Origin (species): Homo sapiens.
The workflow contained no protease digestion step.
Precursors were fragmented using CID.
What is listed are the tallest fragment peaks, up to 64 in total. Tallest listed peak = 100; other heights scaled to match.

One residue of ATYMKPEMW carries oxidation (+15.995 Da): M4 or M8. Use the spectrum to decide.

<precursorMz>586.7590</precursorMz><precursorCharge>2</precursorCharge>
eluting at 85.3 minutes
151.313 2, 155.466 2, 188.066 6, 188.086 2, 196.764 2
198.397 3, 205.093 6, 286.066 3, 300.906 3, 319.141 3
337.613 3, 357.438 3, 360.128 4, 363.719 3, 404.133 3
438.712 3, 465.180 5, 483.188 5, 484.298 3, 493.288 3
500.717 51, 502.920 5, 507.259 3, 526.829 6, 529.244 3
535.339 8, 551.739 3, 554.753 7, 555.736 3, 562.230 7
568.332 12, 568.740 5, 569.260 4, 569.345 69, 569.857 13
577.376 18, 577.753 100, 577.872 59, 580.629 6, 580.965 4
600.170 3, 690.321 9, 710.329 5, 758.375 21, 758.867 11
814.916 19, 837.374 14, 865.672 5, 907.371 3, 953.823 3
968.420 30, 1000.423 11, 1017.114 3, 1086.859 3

Compatible with y3+ at 465.180, y4+ at 562.230 and y5+ at 690.321: M4. Not compatible: M8. site: M4 | peptide: ATYM[Oxidation]KPEMW.

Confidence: 0.99
Identified fragments: {"y3+": 465.18, "y4+": 562.23, "y5+": 690.32, "y7+": 1000.42, "y7++": 500.72, "b4+": 483.19, "b7+": 837.37, "b8+": 968.42, "precursor-H2O++": 577.75}